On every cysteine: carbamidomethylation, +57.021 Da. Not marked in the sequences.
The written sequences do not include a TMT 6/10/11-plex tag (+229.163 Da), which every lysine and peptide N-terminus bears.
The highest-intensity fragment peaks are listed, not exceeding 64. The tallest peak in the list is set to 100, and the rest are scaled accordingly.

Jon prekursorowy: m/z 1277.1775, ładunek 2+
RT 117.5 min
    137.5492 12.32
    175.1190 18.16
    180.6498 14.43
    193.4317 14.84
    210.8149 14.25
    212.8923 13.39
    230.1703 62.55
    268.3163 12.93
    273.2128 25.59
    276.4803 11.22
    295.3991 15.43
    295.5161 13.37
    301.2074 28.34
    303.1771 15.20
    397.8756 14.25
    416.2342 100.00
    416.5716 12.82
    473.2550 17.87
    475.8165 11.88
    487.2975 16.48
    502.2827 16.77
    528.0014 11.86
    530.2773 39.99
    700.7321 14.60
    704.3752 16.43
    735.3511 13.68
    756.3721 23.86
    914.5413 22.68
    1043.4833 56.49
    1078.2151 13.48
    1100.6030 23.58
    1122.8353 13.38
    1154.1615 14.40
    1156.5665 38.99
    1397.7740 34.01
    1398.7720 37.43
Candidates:
1. ADGGPETGELPSIGEATAALALAGR, 0.99
Molecular formula: C106[13C]4H182N29[15N]O39 | Theoretical neutral mass: 2552.3285 Da | Precursor error: +4.7 ppm | Explained intensity: 69% | Bonds covered: 12 of 24 | Protein: Pleckstrin homology-like domain family B member 1 (Phldb1, Q6PDH0) | Location: 629-653 | Protein's organism: Mus musculus
Peaks accounted for: y1 +R = 175.1190, y3 +AG = 303.1771, y5 +AL = 487.2975, y10 = 914.5413, y12 +GE = 1100.6030, y15 +PSI = 1397.7740, b1 +A = 301.2074, b2 +D = 416.2342, b3 +G = 473.2550, b4 +G = 530.2773, b6 +PE = 756.3721, b9 +TGE = 1043.4833, b10 +L = 1156.5665, a1 = 273.2128, a4 = 502.2827, tag ion = 230.1703, y15 isotope = 1398.7720

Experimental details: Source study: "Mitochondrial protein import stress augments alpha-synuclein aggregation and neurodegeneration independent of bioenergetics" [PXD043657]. Derived from Mus musculus. Experimental condition: material: spinal cord, Triton X-100 insoluble fraction; extract: 0.5% Triton X-100 insoluble fraction. Cleavage enzyme: trypsin. The peptides were measured on Orbitrap Fusion Lumos.